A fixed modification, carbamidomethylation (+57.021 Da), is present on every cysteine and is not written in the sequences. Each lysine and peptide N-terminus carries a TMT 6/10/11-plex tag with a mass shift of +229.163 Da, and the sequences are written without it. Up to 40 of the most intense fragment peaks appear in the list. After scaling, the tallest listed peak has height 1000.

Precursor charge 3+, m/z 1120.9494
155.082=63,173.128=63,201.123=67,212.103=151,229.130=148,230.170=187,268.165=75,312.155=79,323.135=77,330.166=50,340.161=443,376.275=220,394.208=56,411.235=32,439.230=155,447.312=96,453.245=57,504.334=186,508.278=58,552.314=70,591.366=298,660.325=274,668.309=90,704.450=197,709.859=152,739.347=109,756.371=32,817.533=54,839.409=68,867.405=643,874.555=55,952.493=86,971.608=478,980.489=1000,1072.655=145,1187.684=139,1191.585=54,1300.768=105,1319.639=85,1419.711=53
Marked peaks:
376.275  y1 +K
447.312  y2 +A
504.334  y3 +G
591.366  y4 +S
704.450  y5 +L
817.533  y6 +I
874.555  y7 +G
971.608  y8 +P
1072.655  y9 +T
1187.684  y10 +D
1300.768  y11 +I
508.278  b2 +FM
668.309  b3 +C
739.347  b4 +A
867.405  b5 +Q
980.489  b6 +L
1191.585  b8 +PN
1319.639  b9 +Q
839.409  a5
952.493  a6
155.082  PG internal
173.128  SI-CO internal
201.123  SI internal
212.103  PN internal
268.165  PGI internal
312.155  LES-H2O internal
330.166  LES internal
340.161  PNQ internal
439.230  PNQV internal
453.245  QLPN internal
552.314  PNQVL internal
230.170  whole tag
Matches:
- FMCAQLPNQVLESISIIDTPGILSGAK [0.99]
Modifications: only the fixed ones | Chemical formula: C144[13C]8H252N34[15N]2O44S2 | Calculated mass: 3359.8239 Da | Error: +0.7 ppm | Intensity explained: 87% | Bonds covered: 18 of 26 | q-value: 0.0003 | Species: Mus musculus

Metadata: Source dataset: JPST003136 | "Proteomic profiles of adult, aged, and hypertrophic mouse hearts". The sample was sourced from Mus musculus. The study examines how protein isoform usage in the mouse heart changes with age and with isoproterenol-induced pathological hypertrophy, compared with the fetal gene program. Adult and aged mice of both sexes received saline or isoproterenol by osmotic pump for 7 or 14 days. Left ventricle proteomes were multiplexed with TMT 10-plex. Recorded for this sample: strain: C57BL/6J; material: heart left ventricle. The peptides come from proteins digested with trypsin. Acquired on Q Exactive with HCD.